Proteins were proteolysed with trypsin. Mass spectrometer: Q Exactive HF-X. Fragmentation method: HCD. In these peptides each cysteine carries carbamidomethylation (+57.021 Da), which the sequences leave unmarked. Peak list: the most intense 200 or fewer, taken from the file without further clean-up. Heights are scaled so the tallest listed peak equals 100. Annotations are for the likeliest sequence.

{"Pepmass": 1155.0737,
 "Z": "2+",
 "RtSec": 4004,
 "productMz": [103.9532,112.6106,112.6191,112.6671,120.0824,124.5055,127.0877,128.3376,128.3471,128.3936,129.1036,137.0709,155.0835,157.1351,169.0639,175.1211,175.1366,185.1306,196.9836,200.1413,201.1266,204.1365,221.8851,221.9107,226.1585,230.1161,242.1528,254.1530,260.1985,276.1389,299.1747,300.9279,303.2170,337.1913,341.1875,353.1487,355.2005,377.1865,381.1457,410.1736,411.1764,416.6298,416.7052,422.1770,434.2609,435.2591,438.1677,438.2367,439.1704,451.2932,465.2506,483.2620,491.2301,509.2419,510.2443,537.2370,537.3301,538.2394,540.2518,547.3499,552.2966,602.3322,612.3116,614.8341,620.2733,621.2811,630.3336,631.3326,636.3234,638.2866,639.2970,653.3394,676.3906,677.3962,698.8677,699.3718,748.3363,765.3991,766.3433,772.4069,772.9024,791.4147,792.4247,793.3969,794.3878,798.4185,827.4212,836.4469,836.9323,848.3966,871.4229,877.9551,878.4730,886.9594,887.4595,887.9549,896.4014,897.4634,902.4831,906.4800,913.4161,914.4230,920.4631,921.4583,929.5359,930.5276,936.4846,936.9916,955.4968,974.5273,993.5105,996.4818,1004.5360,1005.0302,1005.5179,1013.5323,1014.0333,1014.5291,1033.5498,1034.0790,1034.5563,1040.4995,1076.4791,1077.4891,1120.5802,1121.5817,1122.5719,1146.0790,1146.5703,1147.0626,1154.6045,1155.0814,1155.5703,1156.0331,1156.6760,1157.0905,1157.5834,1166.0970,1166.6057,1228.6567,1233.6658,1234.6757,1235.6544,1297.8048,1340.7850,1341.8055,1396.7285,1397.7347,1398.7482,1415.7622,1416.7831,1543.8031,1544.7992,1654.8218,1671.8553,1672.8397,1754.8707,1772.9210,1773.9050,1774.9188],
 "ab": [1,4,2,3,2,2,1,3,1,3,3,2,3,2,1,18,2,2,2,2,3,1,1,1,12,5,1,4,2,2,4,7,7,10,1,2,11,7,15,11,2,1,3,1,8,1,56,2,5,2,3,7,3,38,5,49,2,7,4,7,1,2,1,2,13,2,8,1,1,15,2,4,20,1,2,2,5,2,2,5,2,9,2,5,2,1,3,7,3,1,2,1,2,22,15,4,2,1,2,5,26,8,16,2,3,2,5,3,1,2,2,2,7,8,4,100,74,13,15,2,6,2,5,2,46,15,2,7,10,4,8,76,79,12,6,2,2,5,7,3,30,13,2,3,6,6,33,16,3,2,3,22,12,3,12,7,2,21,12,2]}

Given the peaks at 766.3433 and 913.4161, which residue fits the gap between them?
A difference of 147.0728 is observed; it matches phenylalanine (F), residue mass 147.0684.

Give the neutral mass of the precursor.
From (m/z − 1.00728) × 2 we get 2308.133 Da.

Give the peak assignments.
m/z 120.08: Imm-F
m/z 127.09: internal-PG-CO
m/z 155.08: internal-PG
m/z 169.06: b2
m/z 175.12: y1
m/z 201.13: internal-VT
m/z 230.12: internal-TQ
m/z 254.15: internal-PGV
m/z 276.14: internal-QF
m/z 303.22: y2
m/z 353.15: a4
m/z 355.20: internal-PGVT
m/z 377.19: internal-TQF
m/z 381.15: b4
m/z 410.17: a5
m/z 411.18: a5 M+1
m/z 434.26: y3
m/z 438.17: b5
m/z 439.17: b5 M+1
m/z 483.26: internal-PGVTQ
m/z 509.24: a6
m/z 510.24: a6 M+1
m/z 537.24: b6
m/z 538.24: b6 M+1
m/z 540.25: internal-TQFY
m/z 547.35: y4
m/z 620.27: b7-H2O
m/z 621.28: b7-H2O M+1
m/z 630.33: internal-PGVTQF
m/z 631.33: internal-PGVTQF M+1
m/z 638.29: b7
m/z 676.39: y5
m/z 677.40: y5 M+1
m/z 698.87: y11++
m/z 699.37: y11++ M+1
m/z 748.34: b8-H2O
m/z 766.34: b8
m/z 772.41: y12++
m/z 772.90: y12++ M+1
m/z 791.41: y6
m/z 792.42: y6 M+1
m/z 827.42: y13-H2O++
m/z 877.96: y14-H2O++
m/z 886.96: y14++
m/z 887.46: y14++ M+1
m/z 887.95: y14++ M+2
m/z 913.42: b9
m/z 914.42: b9 M+1
m/z 920.46: y7
m/z 921.46: y7 M+1
m/z 936.48: y15++
m/z 936.99: y15++ M+1
m/z 1004.54: y17-H2O++
m/z 1005.03: y17-H2O++ M+1
m/z 1013.53: y17++
m/z 1014.03: y17++ M+1
m/z 1014.53: y17++ M+2
m/z 1033.55: y8
m/z 1034.56: y8 M+1
m/z 1076.48: b10
m/z 1077.49: b10 M+1
m/z 1120.58: y9
m/z 1121.58: y9 M+1
m/z 1146.08: precursor-H2O++
m/z 1155.08: precursor++
m/z 1233.67: y10
m/z 1234.68: y10 M+1
m/z 1396.73: y11
m/z 1397.73: y11 M+1
m/z 1398.75: y11 M+2
m/z 1543.80: y12
m/z 1544.80: y12 M+1
m/z 1654.82: y13-NH3
m/z 1671.86: y13
m/z 1772.92: y14

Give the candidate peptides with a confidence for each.
[Gln->pyro-Glu]-QGDPGVTQFYLSLEDELMKR (very strong)

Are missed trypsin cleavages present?
Number missed: 1, directly after K19.

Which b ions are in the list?
b2, b4, b5, b6, b7, b8, b9 and b10.

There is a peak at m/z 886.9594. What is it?
That peak, m/z 886.9594, is y14++: the last 14 residues (TQFYLSLEDELMKR), charge 2+.

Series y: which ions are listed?
y1, y2, y3, y4, y5, y6, y7, y8, y9, y10, y11, y12, y13, y14, y15 and y17.